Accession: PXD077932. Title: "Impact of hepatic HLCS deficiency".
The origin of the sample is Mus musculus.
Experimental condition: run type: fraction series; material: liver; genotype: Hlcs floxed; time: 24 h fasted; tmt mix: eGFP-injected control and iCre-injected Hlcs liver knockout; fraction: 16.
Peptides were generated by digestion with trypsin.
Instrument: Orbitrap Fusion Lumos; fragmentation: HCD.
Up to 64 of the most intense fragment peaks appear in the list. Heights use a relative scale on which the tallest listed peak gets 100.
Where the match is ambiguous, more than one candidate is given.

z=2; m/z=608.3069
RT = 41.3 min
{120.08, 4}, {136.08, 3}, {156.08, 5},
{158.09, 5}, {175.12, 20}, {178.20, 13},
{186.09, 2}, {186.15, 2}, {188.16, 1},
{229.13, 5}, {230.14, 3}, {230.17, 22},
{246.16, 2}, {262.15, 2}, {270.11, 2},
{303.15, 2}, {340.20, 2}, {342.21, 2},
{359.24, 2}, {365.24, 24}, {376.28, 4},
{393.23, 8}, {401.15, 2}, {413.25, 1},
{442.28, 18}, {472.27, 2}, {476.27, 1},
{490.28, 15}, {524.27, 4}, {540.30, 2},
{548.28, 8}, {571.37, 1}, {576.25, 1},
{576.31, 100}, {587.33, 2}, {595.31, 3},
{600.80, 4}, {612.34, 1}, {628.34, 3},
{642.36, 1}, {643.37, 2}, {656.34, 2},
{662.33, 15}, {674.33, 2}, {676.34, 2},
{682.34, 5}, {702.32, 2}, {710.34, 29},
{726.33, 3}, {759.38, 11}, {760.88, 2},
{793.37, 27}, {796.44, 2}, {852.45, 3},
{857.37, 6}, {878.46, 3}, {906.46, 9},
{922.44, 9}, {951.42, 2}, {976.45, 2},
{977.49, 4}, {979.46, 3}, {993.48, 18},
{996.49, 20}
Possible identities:
1) [TMT6plex]-YM[Oxidation]ADMIAR, 55%
2) [TMT6plex]-YMADM[Oxidation]IAR, 45%
Protein's organism: Mus musculus | Precursor neutral mass: 1214.599 Da
Peaks accounted for (top candidate): 136.08 is immonium Y | 158.09 is y1-NH3 | 175.12 is y1 | 229.13 is y2-NH3 | 230.17 is cleaved tag | 246.16 is y2 | 342.21 is y3-NH3 | 359.24 is y3 | 365.24 is a1 | 393.23 is b1 | 472.27 is y4-H2O | 476.27 is b2-CH4SO | 490.28 is y4 | 576.31 is p-CH4SO++ | 662.33 is b4-CH4SO | 676.34 is y6 | 726.33 is b4 | 759.38 is y7-CH4SO | 793.37 is b5-CH4SO | 857.37 is b5 | 906.46 is b6-CH4SO | 977.49 is b7-CH4SO